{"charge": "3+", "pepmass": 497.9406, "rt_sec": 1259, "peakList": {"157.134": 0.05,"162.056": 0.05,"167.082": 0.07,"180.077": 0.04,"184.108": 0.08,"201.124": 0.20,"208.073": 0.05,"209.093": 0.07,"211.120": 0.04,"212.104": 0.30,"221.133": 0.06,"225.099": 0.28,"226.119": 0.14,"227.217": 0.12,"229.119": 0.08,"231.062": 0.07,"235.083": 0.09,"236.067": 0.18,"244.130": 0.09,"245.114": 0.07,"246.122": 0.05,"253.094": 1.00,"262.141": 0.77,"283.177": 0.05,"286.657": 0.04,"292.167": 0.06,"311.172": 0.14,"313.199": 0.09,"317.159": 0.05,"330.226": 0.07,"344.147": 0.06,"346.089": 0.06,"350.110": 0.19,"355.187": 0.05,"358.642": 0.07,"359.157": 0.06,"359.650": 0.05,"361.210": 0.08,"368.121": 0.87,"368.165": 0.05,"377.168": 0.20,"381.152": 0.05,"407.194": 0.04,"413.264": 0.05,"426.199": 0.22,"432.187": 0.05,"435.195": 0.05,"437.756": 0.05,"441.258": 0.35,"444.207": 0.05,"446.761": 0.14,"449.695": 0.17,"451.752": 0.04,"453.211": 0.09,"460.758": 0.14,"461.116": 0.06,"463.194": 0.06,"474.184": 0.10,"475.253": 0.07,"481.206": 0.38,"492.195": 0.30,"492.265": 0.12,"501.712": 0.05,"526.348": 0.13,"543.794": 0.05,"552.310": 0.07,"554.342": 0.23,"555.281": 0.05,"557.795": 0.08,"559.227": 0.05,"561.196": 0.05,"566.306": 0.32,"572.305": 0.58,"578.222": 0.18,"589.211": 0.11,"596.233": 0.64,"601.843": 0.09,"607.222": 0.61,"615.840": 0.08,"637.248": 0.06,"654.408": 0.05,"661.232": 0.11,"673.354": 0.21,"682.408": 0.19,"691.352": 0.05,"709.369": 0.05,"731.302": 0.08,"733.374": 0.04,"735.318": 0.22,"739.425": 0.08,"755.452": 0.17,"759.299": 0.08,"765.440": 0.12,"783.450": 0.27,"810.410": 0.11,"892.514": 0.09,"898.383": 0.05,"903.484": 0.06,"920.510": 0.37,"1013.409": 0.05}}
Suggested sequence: RGVQLQTHPNVDK
Estimated probability: 99%
Modified residues: none
Elemental formula: C63H106N22O20
Theoretical neutral mass: 1490.7954 Da
Precursor mass error: +3.1 ppm
Bond coverage: 10 of 12
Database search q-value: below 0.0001
Explained peaks:
mz,ion
262.141,y2
572.305,y5
920.510,b8
441.258,b4
566.306,b10++
783.450,b7
554.342,b5
426.199,internal-PNVD
673.354,b12++
682.408,b6
755.452,a7
460.758,b8++
311.172,internal-PNV
526.348,a5
492.265,parent-NH3+++
765.440,b7-H2O
810.410,y7
244.130,y2-H2O
892.514,a8
313.199,b3
615.840,b11++
361.210,y3
557.795,b10-NH3++
475.253,y4
245.114,y2-NH3
221.133,b4++
903.484,b8-NH3
413.264,a4
691.352,y6-H2O
654.408,a6
355.187,y6++
709.369,y6
555.281,y5-NH3
286.657,y5++
451.752,b8-H2O++

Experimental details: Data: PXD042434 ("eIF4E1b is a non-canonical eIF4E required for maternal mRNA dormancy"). Material from Danio rerio was analysed. Enzyme used for proteolysis: trypsin. Ion dissociation was performed by HCD.